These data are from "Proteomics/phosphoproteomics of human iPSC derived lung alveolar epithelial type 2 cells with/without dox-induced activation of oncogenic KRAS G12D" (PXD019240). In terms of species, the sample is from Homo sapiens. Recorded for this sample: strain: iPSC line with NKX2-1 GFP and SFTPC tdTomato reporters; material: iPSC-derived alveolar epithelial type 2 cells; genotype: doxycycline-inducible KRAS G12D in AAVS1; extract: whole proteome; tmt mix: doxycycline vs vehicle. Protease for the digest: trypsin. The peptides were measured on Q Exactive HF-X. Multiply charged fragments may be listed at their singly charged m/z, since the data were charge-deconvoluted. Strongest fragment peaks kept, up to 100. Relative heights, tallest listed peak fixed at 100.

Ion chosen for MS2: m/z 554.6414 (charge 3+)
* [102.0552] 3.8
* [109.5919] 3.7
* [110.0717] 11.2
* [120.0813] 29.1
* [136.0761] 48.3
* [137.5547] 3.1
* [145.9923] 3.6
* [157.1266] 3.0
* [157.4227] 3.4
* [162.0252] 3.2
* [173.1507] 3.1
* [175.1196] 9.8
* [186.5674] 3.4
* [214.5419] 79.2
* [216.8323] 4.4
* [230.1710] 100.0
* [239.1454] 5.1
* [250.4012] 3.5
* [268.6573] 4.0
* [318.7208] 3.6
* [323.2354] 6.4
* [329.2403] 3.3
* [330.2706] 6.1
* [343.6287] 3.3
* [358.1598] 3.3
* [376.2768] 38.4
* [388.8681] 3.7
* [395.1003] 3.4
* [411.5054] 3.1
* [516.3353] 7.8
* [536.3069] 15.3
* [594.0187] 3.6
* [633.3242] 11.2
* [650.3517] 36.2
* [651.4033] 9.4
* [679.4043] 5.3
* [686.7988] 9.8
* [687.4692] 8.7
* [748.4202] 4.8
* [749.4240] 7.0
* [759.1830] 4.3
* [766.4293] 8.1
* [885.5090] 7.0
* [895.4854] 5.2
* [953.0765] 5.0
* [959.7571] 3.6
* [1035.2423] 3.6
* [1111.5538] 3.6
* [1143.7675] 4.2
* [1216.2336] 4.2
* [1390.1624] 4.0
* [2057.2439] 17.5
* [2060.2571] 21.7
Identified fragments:
mz,ion
376.2768,y1 +K[+229.1629]
536.3069,y2 +C[+57.0215]
268.6573,y2 2+
650.3517,y3 +N
749.4240,y4 +V
516.3353,b3 +K[+229.1629]TG
679.4043,b4 +Y
766.4293,b5 +S
633.3242,y3-NH3
748.4202,b5-H2O
895.4854,b6-H2O
330.2706,a1
651.4033,a4
120.0813,imm F
136.0761,imm Y
230.1710,cleaved tag
Possible identities:
#1 K[+229.1629]TGYSFVNC[+57.0215]K[+229.1629], 0.65
#2 [+229.1629]-KTGYSFVNC[+57.0215]K[+229.1629], 0.35
Too few site-determining ions to place the modification firmly.
From protein: Elongation factor Ts, mitochondrial (TSFM, P43897)
Position in protein: 56-65
Observed mass: 1660.902 Da